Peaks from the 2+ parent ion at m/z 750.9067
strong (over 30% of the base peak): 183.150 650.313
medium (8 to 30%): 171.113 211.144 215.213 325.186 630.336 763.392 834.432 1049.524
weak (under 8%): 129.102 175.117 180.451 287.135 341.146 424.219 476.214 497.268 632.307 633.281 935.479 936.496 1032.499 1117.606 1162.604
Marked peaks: 424.219 -> y3, 650.313 -> y5, 763.392 -> y6, 834.432 -> y7, 935.479 -> y8, 1049.524 -> y9, 1162.604 -> y10, 630.336 -> y11^2, 171.113 -> b2, 129.102 -> y1-18, 632.307 -> y5-18, 633.281 -> y5-17, 1032.499 -> y9-17, 183.150 -> internal PI-28, 211.144 -> internal PI, 287.135 -> internal NTA, 325.186 -> internal PIN, 341.146 -> internal PEN, 497.268 -> internal PINTA
Hits:
#1 LGAPINTAIPENYK (0.99)
Modifications: none | Monoisotopic mass: 1499.7984 Da | Mass error: +0.3 ppm | Cleavages seen: 9 of 13 | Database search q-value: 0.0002 | Order not fixed by the main ion series: L1-G2, P10-E11, N12-K14

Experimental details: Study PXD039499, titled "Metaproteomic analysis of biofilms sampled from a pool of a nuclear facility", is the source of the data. Conditions of this sample: organism: biofilm bacterial community (Sphingomonas, Caulobacter, Acidovorax); material: biofilm scraped from pool wall; setting: storage pool for radioactive materials in a nuclear facility. Protein digestion was performed with trypsin. Source instrument: Q Exactive HF.